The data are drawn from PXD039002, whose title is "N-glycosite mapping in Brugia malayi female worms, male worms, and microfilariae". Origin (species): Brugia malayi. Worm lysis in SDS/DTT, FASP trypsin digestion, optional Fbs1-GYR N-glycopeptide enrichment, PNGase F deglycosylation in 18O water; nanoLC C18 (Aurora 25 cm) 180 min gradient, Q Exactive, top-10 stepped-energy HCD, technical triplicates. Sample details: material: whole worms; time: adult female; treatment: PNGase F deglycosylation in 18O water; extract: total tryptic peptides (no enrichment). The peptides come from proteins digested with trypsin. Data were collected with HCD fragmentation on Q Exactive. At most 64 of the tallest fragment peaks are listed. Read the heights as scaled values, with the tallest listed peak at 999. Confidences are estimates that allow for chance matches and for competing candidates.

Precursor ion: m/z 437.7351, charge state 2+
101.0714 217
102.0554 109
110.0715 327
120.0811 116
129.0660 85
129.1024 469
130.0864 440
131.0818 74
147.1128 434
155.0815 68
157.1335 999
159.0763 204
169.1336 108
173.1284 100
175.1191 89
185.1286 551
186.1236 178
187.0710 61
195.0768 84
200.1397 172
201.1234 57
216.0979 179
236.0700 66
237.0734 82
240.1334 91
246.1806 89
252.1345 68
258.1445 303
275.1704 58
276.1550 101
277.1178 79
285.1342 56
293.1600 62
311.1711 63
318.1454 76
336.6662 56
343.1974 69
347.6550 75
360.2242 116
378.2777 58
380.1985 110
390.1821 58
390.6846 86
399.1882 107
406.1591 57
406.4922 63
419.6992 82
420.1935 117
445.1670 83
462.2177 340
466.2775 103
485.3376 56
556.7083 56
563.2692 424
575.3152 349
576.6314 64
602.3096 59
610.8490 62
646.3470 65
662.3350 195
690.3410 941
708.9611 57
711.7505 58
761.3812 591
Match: LADSQNVK (very high)
Mods: none; Formula: C36H63N11O14; Precursor mass error: +0.1 ppm; Matched intensity: 54%; Residues whose order the peaks leave open: S4-Q5
Marked peaks: 101.07 (immonium Q), 129.10 (y1-H2O), 130.09 (y1-NH3), 147.11 (y1), 157.13 (a2), 159.08 (internal AD-CO), 185.13 (b2), 187.07 (internal AD), 216.10 (internal SQ), 246.18 (y2), 336.67 (y6-H2O++), 343.20 (y3-NH3), 360.22 (y3), 445.17 (internal DSQN), 575.32 (y5), 690.34 (y6), 761.38 (y7)